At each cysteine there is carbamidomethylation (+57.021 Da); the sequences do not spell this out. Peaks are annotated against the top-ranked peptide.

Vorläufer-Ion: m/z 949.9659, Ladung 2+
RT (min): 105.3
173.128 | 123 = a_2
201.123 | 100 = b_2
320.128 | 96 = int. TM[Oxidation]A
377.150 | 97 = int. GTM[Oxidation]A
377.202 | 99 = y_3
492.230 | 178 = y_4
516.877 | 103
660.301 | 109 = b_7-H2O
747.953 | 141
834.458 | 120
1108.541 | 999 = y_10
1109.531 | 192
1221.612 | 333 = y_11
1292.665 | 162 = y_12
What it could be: {"SLTGTM[Oxidation]AISESTLVDTEK": "90%"}
Modifications: oxidation on M6
Monoisotopic mass: 1897.9190 Da
Precursor mass error: -0.9 ppm
Matched intensity: 80%
Bonds covered: 6 of 17
Observed mass: 1897.917 Da
Order not shown by the fragments: S1-L2, T3-M6, S9-V14, T16-K18

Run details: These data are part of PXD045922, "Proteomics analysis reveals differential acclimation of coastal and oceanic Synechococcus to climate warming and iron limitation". The sample: organism: Synechococcus sp; material: cells; medium: Aquil synthetic seawater. Proteins were digested with trypsin. Analysis was carried out on Q Exactive.